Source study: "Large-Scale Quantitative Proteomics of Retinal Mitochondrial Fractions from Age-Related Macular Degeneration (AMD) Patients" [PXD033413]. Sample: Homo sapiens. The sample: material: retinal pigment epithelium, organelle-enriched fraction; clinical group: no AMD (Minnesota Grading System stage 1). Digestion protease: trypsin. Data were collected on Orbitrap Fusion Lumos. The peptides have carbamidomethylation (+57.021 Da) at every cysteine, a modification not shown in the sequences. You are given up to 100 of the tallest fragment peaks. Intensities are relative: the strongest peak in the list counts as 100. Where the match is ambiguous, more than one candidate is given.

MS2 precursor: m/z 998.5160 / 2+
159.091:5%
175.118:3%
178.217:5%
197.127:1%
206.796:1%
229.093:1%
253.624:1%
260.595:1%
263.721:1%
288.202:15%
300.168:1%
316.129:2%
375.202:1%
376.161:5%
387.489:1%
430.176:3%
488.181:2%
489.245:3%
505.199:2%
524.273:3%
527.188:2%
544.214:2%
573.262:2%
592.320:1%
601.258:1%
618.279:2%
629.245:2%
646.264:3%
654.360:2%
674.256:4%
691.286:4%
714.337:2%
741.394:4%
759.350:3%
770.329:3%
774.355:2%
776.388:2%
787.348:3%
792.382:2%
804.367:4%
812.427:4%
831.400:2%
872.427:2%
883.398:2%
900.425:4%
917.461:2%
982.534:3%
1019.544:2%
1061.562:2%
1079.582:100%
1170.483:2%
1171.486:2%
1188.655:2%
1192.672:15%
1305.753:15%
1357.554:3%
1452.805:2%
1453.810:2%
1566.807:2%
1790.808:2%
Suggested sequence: WENNFLIPGLASGPPDLR
Conf.: secure, 99%
Runners-up: none
PTMs: none
Precursor mass error: -2.0 ppm
Cleavages seen: 12 of 17
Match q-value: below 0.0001
Source protein: Rab3 GTPase-activating protein catalytic subunit (RAB3GAP1, Q15042)
Location: 492-509
Taxon: Homo sapiens
Measured neutral mass: 1995.017 Da
Fragment ions:
175.118 → y_1 +R
288.202 → y_2 +L
654.360 → y_6
741.394 → y_7 +S
812.427 → y_8 +A
982.534 → y_10 +GL
1079.582 → y_11 +P
1192.672 → y_12 +I
1305.753 → y_13 +L
1452.805 → y_14 +F
316.129 → b_2 +WE
430.176 → b_3 +N
544.214 → b_4 +N
691.286 → b_5 +F
804.367 → b_6 +L
917.461 → b_7 +I
1061.562 → y_11-H2O
527.188 → b_4-NH3
674.256 → b_5-NH3
787.348 → b_6-NH3
900.425 → b_7-NH3
229.093 → internal-NN
375.202 → internal-NFL
376.161 → internal-NNF
489.245 → internal-NNFL
159.091 → immonium W
1453.810 → y_14 13C